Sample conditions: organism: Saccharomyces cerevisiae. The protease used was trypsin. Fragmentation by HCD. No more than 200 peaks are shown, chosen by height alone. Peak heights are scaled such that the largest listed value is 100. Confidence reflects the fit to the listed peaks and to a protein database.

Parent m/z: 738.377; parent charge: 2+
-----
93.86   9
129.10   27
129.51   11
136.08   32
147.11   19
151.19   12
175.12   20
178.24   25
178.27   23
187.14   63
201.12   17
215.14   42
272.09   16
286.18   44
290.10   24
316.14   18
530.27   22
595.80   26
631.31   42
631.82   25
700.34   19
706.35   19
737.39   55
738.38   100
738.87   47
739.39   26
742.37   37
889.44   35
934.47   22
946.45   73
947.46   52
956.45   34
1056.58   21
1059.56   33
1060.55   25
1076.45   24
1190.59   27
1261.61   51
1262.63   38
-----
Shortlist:
- TIAMLGHDLYWR | 0.99
Modified residues: none; Formula: C68H102N18O17S; Calculated monoisotopic mass: 1474.7391 Da; Bond coverage: 6 of 11; Measured neutral mass: 1474.739 Da; Residues whose order the peaks leave open: T1-I2, H7-W11
Labelled peaks: 175.12: y1, 889.44: y6, 946.45: y7, 530.27: y8++, 1190.59: y9, 595.80: y9++, 1261.61: y10, 631.31: y10++, 215.14: b2, 286.18: b3, 934.47: b9-H2O, 187.14: a2, 738.38: prec++, 136.08: immonium Y, 631.82: y10++ 13C, 947.46: y7 13C